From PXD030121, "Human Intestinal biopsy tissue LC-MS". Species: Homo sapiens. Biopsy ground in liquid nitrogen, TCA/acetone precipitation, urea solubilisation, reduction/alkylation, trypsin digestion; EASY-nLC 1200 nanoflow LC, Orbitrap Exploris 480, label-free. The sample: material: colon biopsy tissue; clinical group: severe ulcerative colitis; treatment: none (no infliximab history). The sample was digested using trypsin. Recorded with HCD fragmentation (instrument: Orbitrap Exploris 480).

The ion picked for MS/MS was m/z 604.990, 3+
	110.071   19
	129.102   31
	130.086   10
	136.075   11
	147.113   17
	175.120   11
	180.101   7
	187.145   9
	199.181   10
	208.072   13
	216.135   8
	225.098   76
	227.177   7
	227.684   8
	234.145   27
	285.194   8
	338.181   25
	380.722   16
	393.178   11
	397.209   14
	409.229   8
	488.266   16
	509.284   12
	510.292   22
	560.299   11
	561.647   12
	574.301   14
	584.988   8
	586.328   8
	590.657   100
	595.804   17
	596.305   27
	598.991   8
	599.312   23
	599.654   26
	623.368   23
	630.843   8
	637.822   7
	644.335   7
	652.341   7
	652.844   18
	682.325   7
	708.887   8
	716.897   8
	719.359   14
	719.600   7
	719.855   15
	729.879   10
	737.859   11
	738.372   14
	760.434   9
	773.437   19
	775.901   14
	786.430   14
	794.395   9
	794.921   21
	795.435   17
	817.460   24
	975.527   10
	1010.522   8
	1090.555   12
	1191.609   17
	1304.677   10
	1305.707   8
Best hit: SHLK(carb)ITDSAGHILYSK
ID confidence: 0.90
Alternative assignments: n/a
Mods: carbamylation on K4
Chemical formula: C80H129N23O25
Calculated monoisotopic mass: 1811.9530 Da
Backbone bonds with an ion: 13 of 15
Annotation: 147.113 = y1 +K | 234.145 = y2 +S | 397.209 = y3 +Y | 510.292 = y4 +L | 623.368 = y5 +I | 760.434 = y6 +H | 380.722 = y6(2+) | 817.460 = y7 +G | 409.229 = y7(2+) | 975.527 = y9 +SA | 488.266 = y9(2+) | 1090.555 = y10 +D | 1191.609 = y11 +T | 596.305 = y11(2+) | 1304.677 = y12 +I | 652.844 = y12(2+) | 225.098 = b2 +SH | 338.181 = b3 +L | 509.284 = b4 +K(carb) | 595.804 = b11(2+) | 652.341 = b12(2+) +I | 708.887 = b13(2+) +L | 129.102 = y1-H2O | 130.086 = y1-NH3 | 216.135 = y2-H2O | 644.335 = y12-NH3(2+) | 729.879 = y13-NH3(2+) | 786.430 = y14-NH3(2+) | 598.991 = precursor-H2O(3+) | 599.312 = precursor-NH3(3+) | 199.181 = internal IL-CO | 227.177 = internal IL | 285.194 = internal LK(carb) | 110.071 = Imm-H | 136.075 = Imm-Y